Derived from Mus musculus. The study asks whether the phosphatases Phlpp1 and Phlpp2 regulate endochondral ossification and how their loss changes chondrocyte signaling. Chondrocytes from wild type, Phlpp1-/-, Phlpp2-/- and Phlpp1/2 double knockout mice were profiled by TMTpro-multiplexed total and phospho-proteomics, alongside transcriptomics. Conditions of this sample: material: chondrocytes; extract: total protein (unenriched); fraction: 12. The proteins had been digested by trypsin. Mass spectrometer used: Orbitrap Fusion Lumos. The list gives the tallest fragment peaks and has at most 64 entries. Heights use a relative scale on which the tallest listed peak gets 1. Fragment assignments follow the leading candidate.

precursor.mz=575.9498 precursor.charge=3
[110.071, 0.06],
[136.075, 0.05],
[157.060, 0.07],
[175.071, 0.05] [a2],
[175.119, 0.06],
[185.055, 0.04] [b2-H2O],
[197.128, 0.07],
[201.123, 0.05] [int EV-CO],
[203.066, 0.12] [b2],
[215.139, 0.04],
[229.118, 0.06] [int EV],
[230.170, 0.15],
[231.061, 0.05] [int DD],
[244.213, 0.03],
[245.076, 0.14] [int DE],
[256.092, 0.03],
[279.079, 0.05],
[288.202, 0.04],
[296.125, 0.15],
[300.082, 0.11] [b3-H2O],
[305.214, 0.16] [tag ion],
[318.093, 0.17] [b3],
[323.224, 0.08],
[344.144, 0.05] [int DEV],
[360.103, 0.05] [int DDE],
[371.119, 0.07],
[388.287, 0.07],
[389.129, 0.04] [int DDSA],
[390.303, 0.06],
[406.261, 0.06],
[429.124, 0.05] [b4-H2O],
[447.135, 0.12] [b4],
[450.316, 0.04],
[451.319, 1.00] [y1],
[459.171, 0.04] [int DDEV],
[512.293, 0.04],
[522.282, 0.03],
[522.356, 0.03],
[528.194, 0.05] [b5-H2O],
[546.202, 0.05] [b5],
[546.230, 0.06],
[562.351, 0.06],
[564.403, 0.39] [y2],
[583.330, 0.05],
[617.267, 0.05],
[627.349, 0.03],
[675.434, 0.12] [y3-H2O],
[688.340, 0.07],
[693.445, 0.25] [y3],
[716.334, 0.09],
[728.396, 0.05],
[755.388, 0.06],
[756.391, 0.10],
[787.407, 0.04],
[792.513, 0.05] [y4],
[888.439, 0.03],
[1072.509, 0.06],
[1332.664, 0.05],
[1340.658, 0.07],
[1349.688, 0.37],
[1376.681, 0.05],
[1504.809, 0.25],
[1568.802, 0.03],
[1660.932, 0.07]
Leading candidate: SDDEVDDSAVELK[+304.2071] (0.99)
Modified residues: a TMTpro tag on K13; Calculated monoisotopic mass: 1724.8277 Da; Precursor mass error: -0.1 ppm; Intensity explained: 52%; Bonds covered: 8 of 12; Observed mass: 1724.828 Da